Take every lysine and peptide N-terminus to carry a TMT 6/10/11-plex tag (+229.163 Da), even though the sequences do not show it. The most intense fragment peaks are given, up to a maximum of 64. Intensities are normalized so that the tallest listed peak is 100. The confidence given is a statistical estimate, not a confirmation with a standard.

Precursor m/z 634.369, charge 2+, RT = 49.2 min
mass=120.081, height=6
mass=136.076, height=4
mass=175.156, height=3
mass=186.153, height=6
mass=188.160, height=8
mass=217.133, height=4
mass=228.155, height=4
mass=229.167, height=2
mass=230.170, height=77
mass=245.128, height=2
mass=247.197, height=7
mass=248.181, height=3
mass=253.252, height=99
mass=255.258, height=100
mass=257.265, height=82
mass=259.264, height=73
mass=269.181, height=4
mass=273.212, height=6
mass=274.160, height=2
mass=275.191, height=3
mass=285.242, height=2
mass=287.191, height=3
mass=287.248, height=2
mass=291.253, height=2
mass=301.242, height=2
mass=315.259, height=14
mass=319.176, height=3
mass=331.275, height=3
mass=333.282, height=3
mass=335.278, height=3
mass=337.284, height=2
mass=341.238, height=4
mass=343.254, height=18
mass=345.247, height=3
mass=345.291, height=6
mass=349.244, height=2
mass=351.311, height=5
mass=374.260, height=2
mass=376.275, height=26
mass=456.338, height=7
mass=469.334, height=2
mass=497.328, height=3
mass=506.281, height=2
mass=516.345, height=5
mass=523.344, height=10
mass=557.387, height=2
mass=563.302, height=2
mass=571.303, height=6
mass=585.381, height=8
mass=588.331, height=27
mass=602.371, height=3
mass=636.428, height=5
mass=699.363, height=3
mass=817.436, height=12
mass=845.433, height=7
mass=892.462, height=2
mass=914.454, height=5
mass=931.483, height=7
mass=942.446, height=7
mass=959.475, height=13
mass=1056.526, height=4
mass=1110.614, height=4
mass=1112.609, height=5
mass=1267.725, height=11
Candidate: FEGLTDK
ID confidence: 80%
Explained peaks:
- 376.28: y1
- 506.28: b2
- 563.30: b3
- 892.46: b6
- 349.24: a1
- 1267.73: p
- 120.08: F immonium
- 230.17: cleaved tag

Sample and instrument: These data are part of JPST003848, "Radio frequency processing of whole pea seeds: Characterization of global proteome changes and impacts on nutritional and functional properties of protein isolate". Origin (species): Lathyrus oleraceus subsp. oleraceus. The sample: material: seed protein isolate. Peptides were generated by digestion with trypsin. Which instrument? Q Exactive.